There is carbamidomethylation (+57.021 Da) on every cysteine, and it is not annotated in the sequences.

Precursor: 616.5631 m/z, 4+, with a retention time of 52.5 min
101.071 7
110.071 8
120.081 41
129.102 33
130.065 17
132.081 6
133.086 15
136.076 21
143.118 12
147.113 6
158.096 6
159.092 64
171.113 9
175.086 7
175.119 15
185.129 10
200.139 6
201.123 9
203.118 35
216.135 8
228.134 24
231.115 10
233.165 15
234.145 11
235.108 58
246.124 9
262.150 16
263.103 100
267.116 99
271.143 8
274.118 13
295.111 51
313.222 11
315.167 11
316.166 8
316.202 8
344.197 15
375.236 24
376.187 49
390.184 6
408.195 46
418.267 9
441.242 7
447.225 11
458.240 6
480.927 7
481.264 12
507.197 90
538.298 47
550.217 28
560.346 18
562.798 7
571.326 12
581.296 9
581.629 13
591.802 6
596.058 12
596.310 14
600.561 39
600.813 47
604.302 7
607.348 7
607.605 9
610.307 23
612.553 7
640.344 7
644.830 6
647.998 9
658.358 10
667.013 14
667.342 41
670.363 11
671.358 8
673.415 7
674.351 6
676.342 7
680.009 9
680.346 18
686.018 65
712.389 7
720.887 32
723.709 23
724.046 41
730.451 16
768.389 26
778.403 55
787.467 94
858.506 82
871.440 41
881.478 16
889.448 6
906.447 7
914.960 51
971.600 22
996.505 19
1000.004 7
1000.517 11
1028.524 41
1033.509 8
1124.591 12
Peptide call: M(+15.99)FIGGLSWDTSKKDLTEYLSR (0.99)
Mods: oxidation on M1
Molecular formula: C110H171N27O35S
Explained intensity: 59%
Backbone bonds with an ion: 18 of 20
Order not shown by the fragments: M1-F2, S11-K12
What each peak is:
a2 267.116
y18+++ 686.018
W immonium 159.092
y13++ 778.403
y15++ 914.960
b2 295.111
y6-NH3++ 376.187
parent-CH4SO++++ iso1 600.813
y4 538.298
b3 408.195
y14++ 871.440
y5 667.342
F immonium 120.081
y19+++ iso1 724.046
y18++ 1028.524
parent-CH4SO++++ 600.561
y12++ 720.887
y6 768.389
internal-IGG 228.134
y3 375.236
y15+++ 610.307
y19+++ 723.709
Y immonium 136.076
y8 996.505
y7 881.478
y2 262.150
b3-CH4SO 344.197
y1 175.119
y17+++ 667.013
y14+++ iso1 581.629
internal-SW 274.118
b6-CH4SO 571.326
y9 1124.591
internal-IG-CO 143.118
y12+++ iso1 481.264
y11++ 670.363
internal-GGLS 315.167
b2-CH4SO 231.115
b7-CH4SO 658.358
internal-IG 171.113
y14+++ 581.296
internal-LS 201.123
y16+++ 647.998
internal-SW-CO 246.124
internal-SK 216.135
y12+++ 480.927
y9++ 562.798
y7++ 441.242
y17++ 1000.004
y15-NH3++ 906.447
b3-H2O 390.184
b5-CH4SO 458.240

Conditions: Sample organism: Homo sapiens. Sample details: strain: HEK293T; medium: DMEM with 10% fetal calf serum and 2 mM glutamine; method: Q Exactive, HCD, label-free. Proteins were cut into peptides with trypsin. Fragmentation | HCD.